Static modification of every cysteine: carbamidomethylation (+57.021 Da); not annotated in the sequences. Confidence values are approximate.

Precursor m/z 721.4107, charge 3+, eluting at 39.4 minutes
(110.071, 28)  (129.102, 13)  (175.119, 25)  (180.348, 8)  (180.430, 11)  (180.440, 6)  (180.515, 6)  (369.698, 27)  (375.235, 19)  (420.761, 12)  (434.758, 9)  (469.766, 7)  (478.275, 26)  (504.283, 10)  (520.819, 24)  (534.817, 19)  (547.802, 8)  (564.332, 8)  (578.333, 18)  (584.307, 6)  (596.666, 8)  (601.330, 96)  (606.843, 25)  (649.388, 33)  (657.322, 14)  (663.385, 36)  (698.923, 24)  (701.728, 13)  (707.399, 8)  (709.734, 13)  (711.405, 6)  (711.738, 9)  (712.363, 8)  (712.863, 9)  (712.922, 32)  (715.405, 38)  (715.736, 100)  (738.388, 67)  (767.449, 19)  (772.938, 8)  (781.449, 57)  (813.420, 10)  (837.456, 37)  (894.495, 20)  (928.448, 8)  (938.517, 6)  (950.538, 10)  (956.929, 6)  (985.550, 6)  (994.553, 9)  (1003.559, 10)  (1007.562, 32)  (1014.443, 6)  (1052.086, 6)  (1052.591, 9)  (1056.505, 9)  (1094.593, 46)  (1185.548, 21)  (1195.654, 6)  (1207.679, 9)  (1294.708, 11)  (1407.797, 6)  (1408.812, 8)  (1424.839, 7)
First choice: RRAGLGSGLSLSGLVHPELSR - confident, 99%
Calculated monoisotopic mass: 2161.2080 Da | Explained intensity: 72% | Backbone bonds with an ion: 12 of 20 | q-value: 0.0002 | Taxon: Homo sapiens
Interpreted peaks:
m/z 110.071: immonium H
m/z 175.119: y1
m/z 369.698: y6++
m/z 375.235: y3
m/z 434.758: b9++
m/z 469.766: b10-NH3++
m/z 478.275: b10++
m/z 534.817: b11++
m/z 547.802: y10++
m/z 578.333: b12++
m/z 584.307: y5-NH3
m/z 601.330: y5
m/z 606.843: b13++
m/z 663.385: b14++
m/z 712.922: b15++
m/z 715.405: precursor-H2O+++
m/z 715.736: precursor-NH3+++
m/z 738.388: y6
m/z 772.938: b16-NH3++
m/z 781.449: b16++
m/z 837.456: y7
m/z 894.495: b18++
m/z 938.517: b10-NH3
m/z 950.538: y8
m/z 985.550: b20-H2O++
m/z 994.553: b20++
m/z 1003.559: y20++
m/z 1007.562: y9
m/z 1094.593: y10
m/z 1195.654: b13-NH3
m/z 1207.679: y11
m/z 1294.708: y12
m/z 1407.797: y13
m/z 1408.812: y13 iso1
m/z 1424.839: b15

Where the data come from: This sample is of Homo sapiens origin. Experimental condition: material: right atrium biopsy; clinical group: mitral valve regurgitation; fraction: 6. Digested with trypsin. Data were collected with HCD fragmentation on Q Exactive.